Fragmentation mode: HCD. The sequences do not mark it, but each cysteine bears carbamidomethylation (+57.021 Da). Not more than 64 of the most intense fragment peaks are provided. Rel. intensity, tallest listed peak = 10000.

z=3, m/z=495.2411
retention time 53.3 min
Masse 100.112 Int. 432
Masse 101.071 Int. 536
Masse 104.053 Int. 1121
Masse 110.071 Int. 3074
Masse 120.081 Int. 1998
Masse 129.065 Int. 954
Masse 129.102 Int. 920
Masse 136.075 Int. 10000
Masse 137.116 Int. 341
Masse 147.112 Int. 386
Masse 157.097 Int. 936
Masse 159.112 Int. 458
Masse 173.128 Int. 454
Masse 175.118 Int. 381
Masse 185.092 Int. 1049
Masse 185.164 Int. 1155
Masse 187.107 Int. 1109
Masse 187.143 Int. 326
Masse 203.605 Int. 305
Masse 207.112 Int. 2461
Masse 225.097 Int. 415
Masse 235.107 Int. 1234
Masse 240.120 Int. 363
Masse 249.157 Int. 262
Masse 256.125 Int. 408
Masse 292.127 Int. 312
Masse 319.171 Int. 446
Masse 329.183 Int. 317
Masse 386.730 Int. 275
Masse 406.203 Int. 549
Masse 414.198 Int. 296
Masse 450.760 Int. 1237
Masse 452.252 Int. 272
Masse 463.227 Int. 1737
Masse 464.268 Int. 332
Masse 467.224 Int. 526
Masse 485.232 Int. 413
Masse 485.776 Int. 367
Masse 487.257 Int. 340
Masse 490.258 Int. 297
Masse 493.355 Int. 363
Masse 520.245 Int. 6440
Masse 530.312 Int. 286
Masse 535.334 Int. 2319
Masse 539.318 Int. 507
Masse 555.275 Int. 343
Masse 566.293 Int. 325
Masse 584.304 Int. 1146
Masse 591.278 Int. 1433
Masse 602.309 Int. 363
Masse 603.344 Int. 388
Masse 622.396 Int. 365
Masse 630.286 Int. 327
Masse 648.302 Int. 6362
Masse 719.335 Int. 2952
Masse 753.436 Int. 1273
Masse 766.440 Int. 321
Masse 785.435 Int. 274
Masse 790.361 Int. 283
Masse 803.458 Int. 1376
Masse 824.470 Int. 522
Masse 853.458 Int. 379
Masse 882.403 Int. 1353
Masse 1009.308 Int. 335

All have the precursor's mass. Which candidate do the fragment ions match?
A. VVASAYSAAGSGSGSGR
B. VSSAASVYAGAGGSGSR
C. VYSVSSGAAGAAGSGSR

Result: B, VSSAASVYAGAGGSGSR. Matching b and y ions: 4 for A, 12 for B and 5 for C.

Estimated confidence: firm, 99%
Explained peaks: [(175.118, "y1 +R"), (319.171, "y3 +GS"), (406.203, "y4 +S"), (203.605, "y4(2+)"), (463.227, "y5 +G"), (520.245, "y6 +G"), (591.278, "y7 +A"), (648.302, "y8 +G"), (719.335, "y9 +A"), (882.403, "y10 +Y"), (187.107, "b2 +VS"), (602.309, "b7"), (630.286, "y8-H2O"), (256.125, "b3-H2O"), (485.232, "b6-H2O"), (584.304, "b7-H2O"), (159.112, "a2"), (101.071, "AG-CO internal"), (129.065, "AG internal"), (207.112, "YA-CO internal"), (235.107, "YA internal"), (292.127, "YAG internal"), (329.183, "AASV internal"), (136.075, "imm(Y)")]